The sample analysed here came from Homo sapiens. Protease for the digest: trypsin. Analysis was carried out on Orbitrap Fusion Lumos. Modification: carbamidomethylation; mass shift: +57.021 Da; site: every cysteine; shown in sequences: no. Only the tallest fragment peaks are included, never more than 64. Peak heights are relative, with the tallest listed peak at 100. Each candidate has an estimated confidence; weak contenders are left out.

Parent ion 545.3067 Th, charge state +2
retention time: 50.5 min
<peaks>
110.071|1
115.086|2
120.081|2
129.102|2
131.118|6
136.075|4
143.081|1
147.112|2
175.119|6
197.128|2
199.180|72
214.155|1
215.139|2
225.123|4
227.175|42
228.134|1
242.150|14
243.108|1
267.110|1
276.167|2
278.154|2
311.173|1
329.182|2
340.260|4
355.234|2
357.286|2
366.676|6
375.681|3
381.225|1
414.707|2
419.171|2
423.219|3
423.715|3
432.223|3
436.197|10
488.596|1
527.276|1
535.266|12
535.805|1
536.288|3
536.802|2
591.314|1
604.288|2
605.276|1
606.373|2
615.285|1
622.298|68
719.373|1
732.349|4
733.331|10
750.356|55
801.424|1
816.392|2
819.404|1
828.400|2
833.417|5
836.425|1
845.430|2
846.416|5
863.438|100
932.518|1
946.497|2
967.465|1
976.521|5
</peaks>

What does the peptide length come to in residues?
It contains 9 residues.

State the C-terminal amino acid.
Arginine (R)

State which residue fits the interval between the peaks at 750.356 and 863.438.
Gap of 113.082 observed, consistent with residue mass 113.084 for leucine or isoleucine (L/I).

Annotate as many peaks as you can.
175.119: y1, 276.167: y2, 436.197: y3, 535.266: y4, 622.298: y5, 750.356: y6, 375.681: y6(2+), 863.438: y7, 432.223: y7(2+), 976.521: y8, 227.175: b2, 340.260: b3, 419.171: y3-NH3, 604.288: y5-H2O, 605.276: y5-NH3, 732.349: y6-H2O, 733.331: y6-NH3, 366.676: y6-H2O(2+), 845.430: y7-H2O, 846.416: y7-NH3, 423.219: y7-H2O(2+), 423.715: y7-NH3(2+), 199.180: a2, 214.155: int(LQ-CO), 242.150: int(LQ), 311.173: int(LQS-H2O), 329.182: int(LQS), 355.234: int(ILQ)

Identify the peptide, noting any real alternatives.
LILQSVCTR - very strong